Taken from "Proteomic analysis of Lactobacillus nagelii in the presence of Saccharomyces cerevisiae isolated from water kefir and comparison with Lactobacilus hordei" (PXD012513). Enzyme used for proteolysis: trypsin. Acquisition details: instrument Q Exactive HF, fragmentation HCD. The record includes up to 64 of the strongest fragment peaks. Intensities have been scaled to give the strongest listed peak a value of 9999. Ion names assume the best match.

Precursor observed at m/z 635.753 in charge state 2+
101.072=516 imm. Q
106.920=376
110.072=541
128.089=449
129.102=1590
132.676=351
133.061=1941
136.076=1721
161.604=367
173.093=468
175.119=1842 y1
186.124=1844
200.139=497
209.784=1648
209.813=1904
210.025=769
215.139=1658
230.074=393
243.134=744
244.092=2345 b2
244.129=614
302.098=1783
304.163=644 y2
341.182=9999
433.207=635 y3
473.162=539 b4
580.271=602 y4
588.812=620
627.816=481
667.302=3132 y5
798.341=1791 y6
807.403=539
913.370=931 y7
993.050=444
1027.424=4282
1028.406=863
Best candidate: DQNDMSFEER
Conf.: 99%
Matched intensity: 26%
Cleavages seen: 8 of 9
Protein match: Uridine kinase (udk, A0A3Q8CK51)
Organism: Liquorilactobacillus hordei
Order not shown by the fragments: D1-Q2